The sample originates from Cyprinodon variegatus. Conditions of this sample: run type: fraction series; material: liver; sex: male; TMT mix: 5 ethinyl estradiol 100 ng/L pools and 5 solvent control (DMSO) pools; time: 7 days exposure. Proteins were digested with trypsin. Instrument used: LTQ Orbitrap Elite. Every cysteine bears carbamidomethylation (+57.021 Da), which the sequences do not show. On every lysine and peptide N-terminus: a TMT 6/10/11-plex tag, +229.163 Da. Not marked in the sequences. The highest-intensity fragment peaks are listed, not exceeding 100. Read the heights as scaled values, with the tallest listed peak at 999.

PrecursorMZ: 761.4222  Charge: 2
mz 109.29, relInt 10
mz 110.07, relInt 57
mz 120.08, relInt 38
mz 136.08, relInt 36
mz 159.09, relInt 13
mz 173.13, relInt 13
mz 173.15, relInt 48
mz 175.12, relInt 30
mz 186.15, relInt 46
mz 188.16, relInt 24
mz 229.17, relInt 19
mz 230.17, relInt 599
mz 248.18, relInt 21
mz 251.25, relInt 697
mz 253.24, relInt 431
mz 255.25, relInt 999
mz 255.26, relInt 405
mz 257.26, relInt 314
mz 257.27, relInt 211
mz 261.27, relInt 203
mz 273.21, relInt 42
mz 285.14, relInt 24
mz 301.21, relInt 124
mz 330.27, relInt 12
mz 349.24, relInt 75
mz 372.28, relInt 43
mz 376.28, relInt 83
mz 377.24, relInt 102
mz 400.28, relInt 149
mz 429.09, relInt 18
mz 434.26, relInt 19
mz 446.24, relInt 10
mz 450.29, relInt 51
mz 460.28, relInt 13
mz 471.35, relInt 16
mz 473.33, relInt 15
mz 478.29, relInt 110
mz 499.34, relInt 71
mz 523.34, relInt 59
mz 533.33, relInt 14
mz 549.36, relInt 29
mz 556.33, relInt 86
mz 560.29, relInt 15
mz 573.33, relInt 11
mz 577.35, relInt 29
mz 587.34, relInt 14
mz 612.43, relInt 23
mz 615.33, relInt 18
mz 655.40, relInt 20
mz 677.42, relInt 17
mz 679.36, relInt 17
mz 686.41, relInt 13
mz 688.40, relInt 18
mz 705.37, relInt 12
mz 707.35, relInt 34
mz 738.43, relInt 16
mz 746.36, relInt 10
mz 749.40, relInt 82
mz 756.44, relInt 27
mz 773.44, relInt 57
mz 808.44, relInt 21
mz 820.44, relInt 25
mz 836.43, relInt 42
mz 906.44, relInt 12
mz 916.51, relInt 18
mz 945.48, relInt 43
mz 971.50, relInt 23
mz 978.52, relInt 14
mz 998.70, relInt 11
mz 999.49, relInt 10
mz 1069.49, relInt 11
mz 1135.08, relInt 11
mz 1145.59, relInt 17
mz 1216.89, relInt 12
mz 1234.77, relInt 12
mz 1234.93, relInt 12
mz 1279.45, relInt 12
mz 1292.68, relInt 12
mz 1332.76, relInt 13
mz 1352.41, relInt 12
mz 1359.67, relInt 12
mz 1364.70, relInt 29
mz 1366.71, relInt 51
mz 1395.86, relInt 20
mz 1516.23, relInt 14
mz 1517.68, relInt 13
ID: FTVGDSYFK - 0.90
Mods: only the fixed ones
Molecular formula: C67[13C]8H110N12[15N]2O19
Precursor error: +1.2 ppm
Bonds covered: 7 of 8
Source protein: Uncharacterized protein (A0A3Q2CF87)
Observed mass: 1520.830 Da
Fragment ions: 120.08 is immonium F, 136.08 is immonium Y, 230.17 is cleaved tag, 349.24 is a1, 376.28 is y1, 377.24 is b1, 450.29 is a2, 460.28 is b2-H2O, 478.29 is b2, 523.34 is y2, 549.36 is a3, 577.35 is b3, 686.41 is y3, 749.40 is b5, 773.44 is y4, 808.44 is a6, 836.43 is b6, 945.48 is y6